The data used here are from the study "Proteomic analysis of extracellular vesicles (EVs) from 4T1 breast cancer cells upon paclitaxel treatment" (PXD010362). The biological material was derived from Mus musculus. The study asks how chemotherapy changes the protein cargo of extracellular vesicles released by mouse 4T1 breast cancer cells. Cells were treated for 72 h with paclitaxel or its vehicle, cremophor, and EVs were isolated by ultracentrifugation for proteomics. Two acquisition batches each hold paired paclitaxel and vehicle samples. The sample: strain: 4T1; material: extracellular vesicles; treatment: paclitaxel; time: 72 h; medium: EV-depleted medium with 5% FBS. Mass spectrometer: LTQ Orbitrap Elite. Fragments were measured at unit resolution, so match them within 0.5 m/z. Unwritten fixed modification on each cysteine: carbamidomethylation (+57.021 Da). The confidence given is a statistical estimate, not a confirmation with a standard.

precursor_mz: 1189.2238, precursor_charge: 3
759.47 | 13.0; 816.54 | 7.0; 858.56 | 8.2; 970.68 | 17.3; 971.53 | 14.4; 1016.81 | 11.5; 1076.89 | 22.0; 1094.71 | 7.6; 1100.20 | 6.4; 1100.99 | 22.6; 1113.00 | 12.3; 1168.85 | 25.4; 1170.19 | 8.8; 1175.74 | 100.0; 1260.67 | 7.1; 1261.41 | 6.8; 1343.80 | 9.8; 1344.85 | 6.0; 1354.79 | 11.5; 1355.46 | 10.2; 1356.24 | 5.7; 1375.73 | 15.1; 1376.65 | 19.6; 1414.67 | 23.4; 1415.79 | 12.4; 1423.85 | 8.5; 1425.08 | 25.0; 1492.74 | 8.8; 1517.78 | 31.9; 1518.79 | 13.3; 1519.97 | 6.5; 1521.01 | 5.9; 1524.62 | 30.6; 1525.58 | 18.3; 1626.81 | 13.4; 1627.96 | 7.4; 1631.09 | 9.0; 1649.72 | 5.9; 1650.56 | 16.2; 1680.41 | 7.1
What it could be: not identified
Neutral mass: 3564.650 Da